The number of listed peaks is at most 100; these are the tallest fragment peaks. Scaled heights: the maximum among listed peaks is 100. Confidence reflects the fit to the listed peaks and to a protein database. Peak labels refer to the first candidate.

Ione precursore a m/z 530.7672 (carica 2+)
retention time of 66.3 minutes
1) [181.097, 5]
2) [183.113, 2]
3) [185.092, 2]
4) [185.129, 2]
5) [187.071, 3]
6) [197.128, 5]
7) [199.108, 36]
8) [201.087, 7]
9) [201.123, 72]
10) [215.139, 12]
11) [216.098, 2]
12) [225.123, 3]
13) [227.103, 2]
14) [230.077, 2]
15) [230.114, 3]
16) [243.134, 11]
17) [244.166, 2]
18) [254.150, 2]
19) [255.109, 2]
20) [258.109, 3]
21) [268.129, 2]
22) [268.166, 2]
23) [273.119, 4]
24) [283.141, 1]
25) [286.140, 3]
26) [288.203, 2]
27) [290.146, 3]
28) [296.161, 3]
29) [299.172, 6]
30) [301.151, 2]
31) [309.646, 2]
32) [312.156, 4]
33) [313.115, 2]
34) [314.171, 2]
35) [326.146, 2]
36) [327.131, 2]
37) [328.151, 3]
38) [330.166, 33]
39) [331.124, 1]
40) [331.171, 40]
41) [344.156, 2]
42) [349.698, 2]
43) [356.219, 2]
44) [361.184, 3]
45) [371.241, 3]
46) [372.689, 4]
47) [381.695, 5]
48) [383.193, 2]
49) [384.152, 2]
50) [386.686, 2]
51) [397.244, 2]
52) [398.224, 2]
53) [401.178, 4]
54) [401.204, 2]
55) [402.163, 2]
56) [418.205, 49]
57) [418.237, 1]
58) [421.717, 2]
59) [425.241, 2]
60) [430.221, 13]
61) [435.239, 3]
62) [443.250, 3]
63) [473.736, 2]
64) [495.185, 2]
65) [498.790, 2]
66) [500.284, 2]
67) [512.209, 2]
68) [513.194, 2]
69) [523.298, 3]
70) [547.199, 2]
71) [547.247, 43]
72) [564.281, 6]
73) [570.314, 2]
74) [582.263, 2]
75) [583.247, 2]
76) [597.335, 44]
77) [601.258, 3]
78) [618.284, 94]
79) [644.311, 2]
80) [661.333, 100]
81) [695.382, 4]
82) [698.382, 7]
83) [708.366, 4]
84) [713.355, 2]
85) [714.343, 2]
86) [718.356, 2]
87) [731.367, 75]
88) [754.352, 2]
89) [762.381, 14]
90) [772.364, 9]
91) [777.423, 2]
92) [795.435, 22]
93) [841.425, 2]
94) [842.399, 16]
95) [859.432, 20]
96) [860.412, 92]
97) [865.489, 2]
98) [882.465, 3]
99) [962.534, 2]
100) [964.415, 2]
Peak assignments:
290.146 → y2
361.184 → y3
418.205 → y4
547.247 → y5
618.284 → y6
309.646 → y6++
731.367 → y7
860.412 → y8
201.123 → b2
330.166 → b3
443.250 → b4
273.119 → y2-NH3
344.156 → y3-NH3
401.178 → y4-NH3
601.258 → y6-NH3
713.355 → y7-H2O
714.343 → y7-NH3
842.399 → y8-H2O
183.113 → b2-H2O
312.156 → b3-H2O
425.241 → b4-H2O
185.129 → int(LA)
187.071 → int(EG)
201.087 → int(AE)
215.139 → int(LE-CO)
225.123 → int(LE-H2O)
243.134 → int(LE)
258.109 → int(AEG)
296.161 → int(ELA-H2O)
314.171 → int(ELA)
356.219 → int(LEL)
Putative IDs:
1) SLELAEGADR (0.99)
Elemental formula: C43H73N13O18; Mass error: +0.2 ppm; Bonds covered: 7 of 9; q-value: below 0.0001; Protein match: Isoprenyl synthetase (CT0256, Q8KFR6); Protein's organism: Chlorobaculum tepidum; Neutral mass: 1059.520 Da
Likely co-fragmented peptide: LSPTPEM[Oxidation]IR (2+, m/z 530.28): y2 288.203, y3 435.239, y4 564.281, y5 661.333, y6 762.381, y7 859.432

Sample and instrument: The biological material was derived from Chlorobaculum tepidum TLS. Sample details: material: whole cell lysate; time: 40 hours post incubation. Enzyme used for proteolysis: trypsin. The fragments were produced by HCD.